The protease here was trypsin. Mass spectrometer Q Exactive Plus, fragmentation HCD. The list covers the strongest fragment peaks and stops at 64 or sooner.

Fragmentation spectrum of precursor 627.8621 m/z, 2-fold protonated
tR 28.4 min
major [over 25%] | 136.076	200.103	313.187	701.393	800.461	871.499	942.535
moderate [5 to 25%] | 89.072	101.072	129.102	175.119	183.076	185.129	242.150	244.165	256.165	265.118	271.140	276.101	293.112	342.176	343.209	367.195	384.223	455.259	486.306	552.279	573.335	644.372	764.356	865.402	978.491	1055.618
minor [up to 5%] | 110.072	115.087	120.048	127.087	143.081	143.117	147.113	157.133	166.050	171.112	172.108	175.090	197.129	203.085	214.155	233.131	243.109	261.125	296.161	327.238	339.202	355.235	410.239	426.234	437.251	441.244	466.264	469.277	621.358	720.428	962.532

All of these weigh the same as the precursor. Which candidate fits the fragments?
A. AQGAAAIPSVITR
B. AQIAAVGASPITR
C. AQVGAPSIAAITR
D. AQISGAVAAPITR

Chosen: B (AQIAAVGASPITR). Matched b and y ions: 3 for A, 13 for B, 3 for C and 6 for D.

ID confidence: 99%
Ions assigned: [(200.103, "b2+"), (701.393, "y7+"), (942.535, "y10+"), (800.461, "y8+"), (871.499, "y9+"), (313.187, "b3+"), (1055.618, "y11+"), (183.076, "b2-NH3+"), (175.119, "y1+"), (644.372, "y6+"), (256.165, "int. IAA"), (573.335, "y5+"), (455.259, "b5+"), (185.129, "int. IA"), (384.223, "b4+"), (367.195, "b4-NH3+"), (486.306, "y4+"), (242.150, "int. QI"), (101.072, "immonium Q"), (437.251, "b5-H2O+"), (469.277, "y4-NH3+"), (143.081, "int. AA"), (172.108, "a2+"), (296.161, "b3-NH3+"), (962.532, "b11-NH3+"), (171.112, "int. AV"), (143.117, "int. AV-CO"), (355.235, "int. IAAV"), (214.155, "int. QI-CO"), (157.133, "int. IA-CO"), (115.087, "int. AA-CO")]